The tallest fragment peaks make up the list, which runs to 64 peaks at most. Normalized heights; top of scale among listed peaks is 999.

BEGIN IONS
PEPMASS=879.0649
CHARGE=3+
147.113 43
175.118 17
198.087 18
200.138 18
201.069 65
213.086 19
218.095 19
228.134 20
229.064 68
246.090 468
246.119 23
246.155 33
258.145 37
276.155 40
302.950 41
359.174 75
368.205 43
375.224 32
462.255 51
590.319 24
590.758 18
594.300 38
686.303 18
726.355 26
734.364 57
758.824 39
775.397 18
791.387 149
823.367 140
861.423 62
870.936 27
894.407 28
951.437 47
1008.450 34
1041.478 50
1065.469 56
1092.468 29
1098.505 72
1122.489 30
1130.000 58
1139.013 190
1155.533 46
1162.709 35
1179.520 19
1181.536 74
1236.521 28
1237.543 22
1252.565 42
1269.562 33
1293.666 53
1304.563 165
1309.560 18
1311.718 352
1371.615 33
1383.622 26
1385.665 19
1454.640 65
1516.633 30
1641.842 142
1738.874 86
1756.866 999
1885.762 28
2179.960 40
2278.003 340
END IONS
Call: MNLPGGRPEGGDAGGGGGGYSGSGGASVEK, probability 0.99
Theoretical neutral mass: 2634.1729 Da | Mass error: +0.0 ppm | Intensity explained: 37% | Bond coverage: 16 of 29 | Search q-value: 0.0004
Marked peaks: 147.113 y1 | 218.095 a2 | 229.064 b2-NH3 | 246.090 b2 | 258.145 y2-H2O | 276.155 y2 | 359.174 b3 | 368.205 int(PGGR) | 375.224 y3 | 462.255 y4 | 590.319 y6 | 594.300 int(PGGRPE) | 734.364 y8 | 791.387 y9 | 1041.478 y11 | 1098.505 y12 | 1130.000 y27-H2O²⁺ | 1139.013 y27²⁺ | 1155.533 y13 | 1181.536 b12 | 1236.521 b29-NH3²⁺ | 1252.565 b13 | 1269.562 y15 | 1309.560 y16-NH3 | 1383.622 y17 | 1454.640 y18 | 2179.960 y26

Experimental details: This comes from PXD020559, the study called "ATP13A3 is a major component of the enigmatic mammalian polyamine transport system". The sample derives from Cricetulus griseus. The sample: strain: CHO cells; material: cells; extract: membrane fraction. The proteins had been digested by trypsin. Acquired on Q Exactive HF. Processing: isotope clusters collapsed and converted to charge 1; other peaks left as measured.